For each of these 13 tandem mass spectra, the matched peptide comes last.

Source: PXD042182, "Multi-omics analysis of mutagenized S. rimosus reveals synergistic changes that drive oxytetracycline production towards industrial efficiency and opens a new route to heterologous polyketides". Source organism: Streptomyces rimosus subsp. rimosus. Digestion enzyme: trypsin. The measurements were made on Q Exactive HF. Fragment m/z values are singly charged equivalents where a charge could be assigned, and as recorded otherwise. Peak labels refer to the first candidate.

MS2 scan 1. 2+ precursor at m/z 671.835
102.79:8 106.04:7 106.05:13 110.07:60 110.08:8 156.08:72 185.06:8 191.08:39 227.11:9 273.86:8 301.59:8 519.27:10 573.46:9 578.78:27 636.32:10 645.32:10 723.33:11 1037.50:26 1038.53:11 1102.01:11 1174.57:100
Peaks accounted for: y1 +H (156.08) | y2 +A (227.11) | y8 (723.33) | y11 +TGR (1037.50) | y11++ (519.27) | y12 +H (1174.57) | y13++ +P (636.32) | y12-H2O++ (578.78) | immonium H (110.07)
Suggested sequence: APHTGRPGPTGSAH (probable, 90%)

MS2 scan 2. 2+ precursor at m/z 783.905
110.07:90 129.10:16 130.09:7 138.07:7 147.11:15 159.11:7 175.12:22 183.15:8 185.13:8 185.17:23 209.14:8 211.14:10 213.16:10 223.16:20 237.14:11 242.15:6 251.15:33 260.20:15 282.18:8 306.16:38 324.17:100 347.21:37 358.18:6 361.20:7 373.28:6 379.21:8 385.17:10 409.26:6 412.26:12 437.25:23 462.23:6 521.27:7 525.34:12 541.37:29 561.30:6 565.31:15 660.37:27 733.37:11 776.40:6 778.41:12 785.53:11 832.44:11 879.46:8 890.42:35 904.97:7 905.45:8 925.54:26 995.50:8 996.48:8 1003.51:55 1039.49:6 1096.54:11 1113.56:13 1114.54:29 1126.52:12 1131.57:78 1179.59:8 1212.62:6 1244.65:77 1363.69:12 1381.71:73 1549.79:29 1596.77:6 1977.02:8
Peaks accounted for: y1 +R (175.12) | y6 (733.37) | y7 +V (832.44) | y8 +Y (995.50) | y9 +T (1096.54) | b2 +IP (211.14) | y6-H2O++ (358.18) | y10-CH4SO (1179.59) | a2 (183.15)
Suggested sequence: IPLM(ox)TYVTC(cam)PTVR (probable, 90%)

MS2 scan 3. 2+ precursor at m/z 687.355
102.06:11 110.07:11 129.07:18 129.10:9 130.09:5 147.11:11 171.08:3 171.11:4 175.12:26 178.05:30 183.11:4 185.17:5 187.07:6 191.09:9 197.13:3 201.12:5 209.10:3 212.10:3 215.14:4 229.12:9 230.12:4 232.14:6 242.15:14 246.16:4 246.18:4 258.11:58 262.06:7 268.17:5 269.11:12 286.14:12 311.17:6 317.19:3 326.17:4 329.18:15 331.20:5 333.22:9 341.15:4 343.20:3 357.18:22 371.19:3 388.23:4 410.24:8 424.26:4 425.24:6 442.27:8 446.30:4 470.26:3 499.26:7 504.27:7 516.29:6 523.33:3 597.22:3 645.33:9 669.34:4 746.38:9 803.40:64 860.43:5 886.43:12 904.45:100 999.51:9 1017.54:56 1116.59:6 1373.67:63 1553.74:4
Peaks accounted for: y1 +R (175.12) | y2 +A (246.16) | y3 +A (317.19) | y4 +A (388.23) | y5 +Q (516.29) | y6 +E (645.33) | y7 +T (746.38) | y8 +G (803.40) | y9 +T (904.45) | y10 +L (1017.54) | b2 +AG (129.07) | b3 +E (258.11) | b4 +V (357.18) | b5 +L (470.26) | y5-NH3 (499.26) | y9-H2O (886.43) | a3 (230.12) | a4 (329.18) | a5 (442.27) | int GE (187.07) | int LT-H2O (197.13) | int EV-CO (201.12) | int LT (215.14) | int EV (229.12) | int GEV (286.14) | immonium E (102.06)
Suggested sequence: AGEVLTGTEQAAAR (confident, 99%)

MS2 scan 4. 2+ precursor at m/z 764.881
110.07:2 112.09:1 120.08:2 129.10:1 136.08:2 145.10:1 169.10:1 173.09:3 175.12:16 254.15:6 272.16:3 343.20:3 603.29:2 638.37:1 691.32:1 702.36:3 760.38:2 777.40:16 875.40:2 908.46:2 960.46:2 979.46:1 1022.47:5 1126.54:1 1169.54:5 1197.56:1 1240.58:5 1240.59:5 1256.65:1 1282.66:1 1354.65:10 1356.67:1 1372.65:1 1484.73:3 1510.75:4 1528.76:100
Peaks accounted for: y1 +R (175.12) | y6 (777.40) | y11 (1356.67) | b2 +AT (173.09) | b3 +V (272.16) | b4 +A (343.20) | b8 (908.46) | b12 (1354.65) | y5-H2O (603.29) | y6-NH3 (760.38) | y7-NH3 (875.40) | y8-NH3 (1022.47) | y9-NH3 (1169.54) | y10-NH3 (1240.58) | b3-H2O (254.15) | a2 (145.10) | precursor (1528.76) | immonium R-NH3 (112.09) | immonium F (120.08) | immonium Y (136.08)
Suggested sequence: ATVAFFDRPYADR (confident, 99%)

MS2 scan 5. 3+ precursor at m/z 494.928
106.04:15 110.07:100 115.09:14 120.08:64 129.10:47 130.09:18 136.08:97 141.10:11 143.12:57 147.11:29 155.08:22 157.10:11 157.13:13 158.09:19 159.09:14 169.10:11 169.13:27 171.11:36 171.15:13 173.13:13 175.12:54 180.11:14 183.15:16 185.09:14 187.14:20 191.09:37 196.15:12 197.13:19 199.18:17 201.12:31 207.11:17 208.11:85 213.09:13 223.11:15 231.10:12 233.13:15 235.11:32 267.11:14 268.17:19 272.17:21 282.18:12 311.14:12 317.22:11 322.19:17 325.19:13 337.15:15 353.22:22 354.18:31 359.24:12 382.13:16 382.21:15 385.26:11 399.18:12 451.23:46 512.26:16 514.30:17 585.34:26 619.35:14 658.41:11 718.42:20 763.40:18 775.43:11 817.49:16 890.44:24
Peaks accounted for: y1 +R (175.12) | y2 +P (272.17) | y3 +I (385.26) | y4 +E (514.30) | y5 +A (585.34) | b3 +HNF (399.18) | b4 +L (512.26) | y1-NH3 (158.09) | b3-H2O++ (191.09) | immonium H (110.07) | immonium F (120.08)
Suggested sequence: HNFLVTDAAEIPR (confident, 99%)

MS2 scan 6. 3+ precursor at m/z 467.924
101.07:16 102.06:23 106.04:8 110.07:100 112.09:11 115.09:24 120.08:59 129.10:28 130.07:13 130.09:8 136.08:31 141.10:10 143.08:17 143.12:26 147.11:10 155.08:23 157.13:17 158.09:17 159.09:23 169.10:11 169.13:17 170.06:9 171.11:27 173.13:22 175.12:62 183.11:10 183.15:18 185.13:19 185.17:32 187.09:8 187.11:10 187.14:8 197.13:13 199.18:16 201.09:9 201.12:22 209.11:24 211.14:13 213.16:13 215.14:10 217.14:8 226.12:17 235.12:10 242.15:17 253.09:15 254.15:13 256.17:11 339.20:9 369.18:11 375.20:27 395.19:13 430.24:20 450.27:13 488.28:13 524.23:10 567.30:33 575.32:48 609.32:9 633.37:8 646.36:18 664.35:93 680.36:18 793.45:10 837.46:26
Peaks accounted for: y1 +R (175.12) | y3 +AE (375.20) | y4 +I (488.28) | y5 +S (575.32) | y6 +A (646.36) | b2 +VL (213.16) | y1-NH3 (158.09) | a2 (185.17) | immonium E (102.06) | immonium R-NH3 (112.09)
Suggested sequence: VLESVDLASIAER (confident, 99%)

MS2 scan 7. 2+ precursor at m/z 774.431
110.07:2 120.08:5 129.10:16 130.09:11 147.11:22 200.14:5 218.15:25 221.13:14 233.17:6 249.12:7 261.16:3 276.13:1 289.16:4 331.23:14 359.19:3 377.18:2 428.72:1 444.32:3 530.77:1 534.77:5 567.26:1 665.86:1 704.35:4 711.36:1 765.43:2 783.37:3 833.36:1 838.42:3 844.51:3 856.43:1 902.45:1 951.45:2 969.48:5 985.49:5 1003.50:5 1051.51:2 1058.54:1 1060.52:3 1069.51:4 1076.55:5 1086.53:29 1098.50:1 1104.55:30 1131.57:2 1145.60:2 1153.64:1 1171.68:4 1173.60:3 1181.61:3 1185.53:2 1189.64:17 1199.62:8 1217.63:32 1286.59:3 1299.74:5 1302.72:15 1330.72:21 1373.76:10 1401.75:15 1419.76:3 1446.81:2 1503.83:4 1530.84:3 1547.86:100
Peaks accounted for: y1 +K (147.11) | y2 +A (218.15) | y3 +L (331.23) | y4 +I (444.32) | y8 (844.51) | y11 +GNR (1171.68) | y12 +Q (1299.74) | y13 +F (1446.81) | b2 +TF (249.12) | b3 +Q (377.18) | b6 +GNR (704.35) | b8 +PT (902.45) | b9 +T (1003.50) | b10 +T (1104.55) | b11 +I (1217.63) | b12 +L (1330.72) | b12++ (665.86) | b13 +A (1401.75) | y1-H2O (129.10) | y1-NH3 (130.09) | y2-H2O (200.14) | b9-H2O (985.49) | b10-H2O (1086.53) | b11-H2O (1199.62) | a2 (221.13) | a10 (1076.55) | a11 (1189.64) | a12 (1302.72) | a13 (1373.76) | precursor-H2O++ (765.43) | precursor (1547.86) | int FQ (276.13) | immonium F (120.08)
Suggested sequence: TFQGNRPTTTILAK (confident, 99%)

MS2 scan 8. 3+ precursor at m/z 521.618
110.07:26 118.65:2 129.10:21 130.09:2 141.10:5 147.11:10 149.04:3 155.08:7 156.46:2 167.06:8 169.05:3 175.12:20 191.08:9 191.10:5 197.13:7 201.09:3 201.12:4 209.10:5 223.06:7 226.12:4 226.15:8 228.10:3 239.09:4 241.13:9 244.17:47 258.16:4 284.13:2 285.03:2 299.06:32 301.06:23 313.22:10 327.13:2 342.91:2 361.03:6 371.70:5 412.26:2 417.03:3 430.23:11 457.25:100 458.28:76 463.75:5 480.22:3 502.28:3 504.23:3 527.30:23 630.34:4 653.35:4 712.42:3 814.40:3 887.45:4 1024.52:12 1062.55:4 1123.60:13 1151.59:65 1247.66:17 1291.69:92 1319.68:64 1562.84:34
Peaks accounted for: y1 +K (147.11) | y2 +P (244.17) | y4 +PA (412.26) | y13++ (653.35) | b2 +TR (258.16) | b7++ (371.70) | b9++ +PS (463.75) | b11 +PQ (1151.59) | b13 +PA (1319.68) | y1-H2O (129.10) | y1-NH3 (130.09) | y2-H2O (226.15) | b2-NH3 (241.13) | a11 (1123.60) | a13 (1291.69) | precursor (1562.84)
Suggested sequence: TRPSGSRPSPQPAPK (probable, 90%)

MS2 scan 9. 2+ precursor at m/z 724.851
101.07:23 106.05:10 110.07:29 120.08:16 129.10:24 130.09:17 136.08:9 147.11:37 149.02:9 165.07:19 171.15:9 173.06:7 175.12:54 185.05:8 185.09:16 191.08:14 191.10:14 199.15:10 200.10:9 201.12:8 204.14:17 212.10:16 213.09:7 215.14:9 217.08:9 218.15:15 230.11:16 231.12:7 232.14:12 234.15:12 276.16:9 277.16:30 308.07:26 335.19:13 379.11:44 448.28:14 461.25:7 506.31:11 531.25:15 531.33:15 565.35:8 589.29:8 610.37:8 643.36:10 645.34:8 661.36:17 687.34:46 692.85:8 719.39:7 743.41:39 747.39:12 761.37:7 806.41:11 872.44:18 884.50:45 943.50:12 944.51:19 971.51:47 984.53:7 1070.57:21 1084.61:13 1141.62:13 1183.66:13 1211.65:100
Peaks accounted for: y1 +R (175.12) | y4 +KVE (531.33) | y6 +PD (743.41) | y7 +E (872.44) | y8 +V (971.51) | y9 +V (1070.57) | y10 +A (1141.62) | b2 +M(ox)C(cam) (308.07) | b3 +A (379.11) | precursor-CH4SO++ (692.85)
Suggested sequence: M(ox)C(cam)AVVEPDKVER (confident, 99%)

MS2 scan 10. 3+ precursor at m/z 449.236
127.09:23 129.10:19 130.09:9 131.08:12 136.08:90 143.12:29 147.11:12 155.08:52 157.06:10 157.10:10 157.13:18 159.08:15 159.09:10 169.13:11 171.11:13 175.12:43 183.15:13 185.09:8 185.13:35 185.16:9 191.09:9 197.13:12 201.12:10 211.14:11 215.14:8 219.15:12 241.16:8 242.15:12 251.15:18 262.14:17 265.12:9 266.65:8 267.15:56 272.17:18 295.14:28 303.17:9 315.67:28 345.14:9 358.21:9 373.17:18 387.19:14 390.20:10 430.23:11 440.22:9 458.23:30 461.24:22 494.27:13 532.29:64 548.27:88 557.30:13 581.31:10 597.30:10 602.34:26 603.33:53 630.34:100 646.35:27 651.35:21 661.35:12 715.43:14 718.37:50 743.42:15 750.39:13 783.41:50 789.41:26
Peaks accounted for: y1 +K (147.11) | y2 +D (262.14) | y3 +Q (390.20) | y4 +A (461.24) | y5 +S (548.27) | y6 +L (661.35) | y7 +G (718.37) | y8 +A (789.41) | b4 (387.19) | b5 +A (458.23) | b6 +V (557.30) | y1-H2O (129.10) | y1-NH3 (130.09) | y3-NH3 (373.17) | b5-H2O (440.22) | a5 (430.23) | int AAV (242.15)
Suggested sequence: SDIAAVAGLSAQDK (confident, 99%)

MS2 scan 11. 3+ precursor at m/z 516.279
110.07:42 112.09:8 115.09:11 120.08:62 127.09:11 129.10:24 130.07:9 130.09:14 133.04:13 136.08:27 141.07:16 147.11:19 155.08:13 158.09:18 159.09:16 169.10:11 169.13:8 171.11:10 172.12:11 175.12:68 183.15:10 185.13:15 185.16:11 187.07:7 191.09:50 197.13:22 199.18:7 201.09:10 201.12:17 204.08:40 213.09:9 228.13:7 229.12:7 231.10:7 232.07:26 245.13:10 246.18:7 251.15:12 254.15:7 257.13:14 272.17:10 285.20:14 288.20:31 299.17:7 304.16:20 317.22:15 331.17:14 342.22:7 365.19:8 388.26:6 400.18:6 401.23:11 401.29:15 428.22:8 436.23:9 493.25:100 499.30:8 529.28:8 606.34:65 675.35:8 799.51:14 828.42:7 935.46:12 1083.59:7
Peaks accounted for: y1 +R (175.12) | y3 +NF (436.23) | y4 +G (493.25) | y5 +I (606.34) | b2 +AE (201.09) | b8 (828.42) | y1-NH3 (158.09) | immonium R-NH3 (112.09) | immonium F (120.08)
Suggested sequence: AEKDEIAALIGNFR (probable, 90%)

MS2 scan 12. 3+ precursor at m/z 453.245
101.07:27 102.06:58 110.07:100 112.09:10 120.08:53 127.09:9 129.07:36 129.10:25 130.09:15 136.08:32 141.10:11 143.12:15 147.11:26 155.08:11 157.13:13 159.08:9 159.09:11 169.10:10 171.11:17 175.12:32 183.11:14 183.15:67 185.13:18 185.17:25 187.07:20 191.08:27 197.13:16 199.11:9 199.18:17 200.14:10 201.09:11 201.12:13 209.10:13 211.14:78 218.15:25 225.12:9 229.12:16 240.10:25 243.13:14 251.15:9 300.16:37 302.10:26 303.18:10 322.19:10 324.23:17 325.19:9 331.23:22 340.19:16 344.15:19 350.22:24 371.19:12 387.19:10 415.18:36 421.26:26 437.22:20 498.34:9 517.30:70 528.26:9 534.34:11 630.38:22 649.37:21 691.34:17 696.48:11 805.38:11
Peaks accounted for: y1 +K (147.11) | y2 +A (218.15) | y3 +L (331.23) | y5 +GE (517.30) | y6 +L (630.38) | b2 +ID (229.12) | b3 +D (344.15) | b4 +A (415.18) | b5 +L (528.26) | y1-H2O (129.10) | y1-NH3 (130.09) | y2-H2O (200.14) | a2 (201.12) | a4 (387.19) | immonium E (102.06)
Suggested sequence: IDDALAELGELAK (confident, 99%)

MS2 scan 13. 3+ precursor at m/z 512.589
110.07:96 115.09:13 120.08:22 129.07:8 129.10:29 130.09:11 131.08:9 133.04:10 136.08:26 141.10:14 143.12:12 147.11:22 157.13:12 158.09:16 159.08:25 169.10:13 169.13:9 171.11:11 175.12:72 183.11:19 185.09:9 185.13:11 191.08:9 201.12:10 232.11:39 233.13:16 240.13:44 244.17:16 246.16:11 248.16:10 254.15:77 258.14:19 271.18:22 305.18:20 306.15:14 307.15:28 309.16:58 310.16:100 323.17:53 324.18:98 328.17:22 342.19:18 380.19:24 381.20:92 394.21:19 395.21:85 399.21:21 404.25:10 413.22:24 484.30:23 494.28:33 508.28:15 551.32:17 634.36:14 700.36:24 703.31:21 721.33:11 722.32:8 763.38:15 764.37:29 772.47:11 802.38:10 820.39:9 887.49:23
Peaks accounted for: y1 +K (147.11) | y2 +T (248.16) | y3 +G (305.18) | y4 +V (404.25) | y5 +F (551.32) | y1-H2O (129.10) | y1-NH3 (130.09) | y6-CH4SO (634.36) | b8-H2O (721.33) | b9-H2O (820.39) | immonium H (110.07) | immonium F (120.08)
Suggested sequence: ETVAHGGSVM(ox)FVGTK (probable, 90%)